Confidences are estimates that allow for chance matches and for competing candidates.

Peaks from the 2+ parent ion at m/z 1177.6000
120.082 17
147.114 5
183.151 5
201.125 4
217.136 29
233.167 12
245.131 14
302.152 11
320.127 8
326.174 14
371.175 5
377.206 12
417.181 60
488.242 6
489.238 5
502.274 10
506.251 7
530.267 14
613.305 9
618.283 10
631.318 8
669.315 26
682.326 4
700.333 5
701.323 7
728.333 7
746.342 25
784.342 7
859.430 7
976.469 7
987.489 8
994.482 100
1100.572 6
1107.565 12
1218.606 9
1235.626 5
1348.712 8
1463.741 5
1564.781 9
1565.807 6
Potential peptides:
- FIPFGDITDIQIPLDYETEK (98%)
Modified residues: none
Chemical formula: C110H164N22O35
Theoretical neutral mass: 2353.1729 Da
Precursor mass error: +5.3 ppm
Intensity explained: 79%
Cleavages seen: 11 of 19
Species: Homo sapiens
Precursor neutral mass: 2353.185 Da
Order not fixed by the main ion series: F1-I7, P13-L14, T18-E19
What each peak is: {"120.082": "imm F", "147.114": "y1+", "217.136": "int. PF-CO", "233.167": "a2+", "245.131": "int. PF", "302.152": "int. PFG", "320.127": "int. FGD", "326.174": "int. PLD", "377.206": "y3+", "417.181": "int. PFGD", "488.242": "y4-H2O+", "489.238": "int. PLDY", "506.251": "y4+", "530.267": "int. PFGDI", "618.283": "int. PLDYE", "631.318": "int. PFGDIT", "669.315": "y5+", "784.342": "y6+", "976.469": "y8-H2O+", "994.482": "y8+", "1107.565": "y9+", "1218.606": "y10-NH3+", "1235.626": "y10+", "1348.712": "y11+", "1463.741": "y12+", "1564.781": "y13+"}

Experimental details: The biological material was derived from Homo sapiens. The peptide ions were fragmented by HCD.